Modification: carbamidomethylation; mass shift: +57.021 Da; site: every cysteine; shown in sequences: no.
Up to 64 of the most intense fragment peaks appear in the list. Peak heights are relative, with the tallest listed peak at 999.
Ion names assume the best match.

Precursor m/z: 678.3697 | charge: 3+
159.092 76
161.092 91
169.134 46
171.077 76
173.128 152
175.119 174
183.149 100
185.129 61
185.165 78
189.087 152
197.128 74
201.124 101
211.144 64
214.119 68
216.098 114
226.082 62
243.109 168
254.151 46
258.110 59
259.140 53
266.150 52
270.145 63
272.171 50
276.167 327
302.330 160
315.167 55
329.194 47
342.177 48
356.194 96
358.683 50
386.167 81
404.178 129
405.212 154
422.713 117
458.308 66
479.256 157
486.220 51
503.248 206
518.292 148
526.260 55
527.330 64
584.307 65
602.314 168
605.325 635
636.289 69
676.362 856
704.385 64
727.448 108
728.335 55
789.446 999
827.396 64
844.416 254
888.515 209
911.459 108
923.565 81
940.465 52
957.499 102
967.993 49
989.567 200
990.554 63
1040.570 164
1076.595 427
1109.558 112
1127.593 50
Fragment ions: y1 (175.119) | y2 (276.167) | y3 (405.212) | y4 (518.292) | y5 (605.325) | y6 (676.362) | y7 (789.446) | y8 (888.515) | y9 (989.567) | y10 (1076.595) | b2 (189.087) | b4 (404.178) | b5 (503.248) | b6 (602.314) | b8 (844.416) | b9 (957.499) | y2-NH3 (259.140) | b2-H2O (171.077) | b3-H2O (258.110) | b4-H2O (386.167) | b5-NH3 (486.220) | b6-H2O (584.307) | b8-NH3 (827.396) | b9-NH3 (940.465) | a2 (161.092) | LS-CO internal (173.128) | LA internal (185.129) | LS internal (201.124) | VN internal (214.119) | SQ internal (216.098) | NQ internal (243.109) | SQV internal (315.167) | VNQ internal (342.177) | NQL internal (356.194)
Plausible peptides: {"TSSQVVNQLSTVLASLETR": "high"}
Modified residues: none | Chemical formula: C85H149N25O32 | Calculated monoisotopic mass: 2032.0800 Da | Precursor mass error: +3.5 ppm | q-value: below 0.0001 | Neutral mass: 2032.087 Da | Stretches of unproven order: T1-S2, S3-Q4, N7-Q8

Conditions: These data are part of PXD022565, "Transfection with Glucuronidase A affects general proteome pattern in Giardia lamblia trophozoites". Sample organism: Giardia duodenalis assemblage B. The study tests how stable transfection with a plasmid expressing a foreign gene (E. coli glucuronidase A, GusA, with a puromycin resistance marker) changes the whole proteome of Giardia lamblia WBC6 trophozoites. Untransfected and GusA-transfected trophozoites were compared by label-free shotgun proteomics with three biological replicates each and three repeat injections. Conditions of this sample: strain: WBC6; material: trophozoites; genotype: wild type (untransfected); medium: modified TYI-S-33. The protease used was trypsin. Spectra from Q Exactive HF, fragmentation method HCD.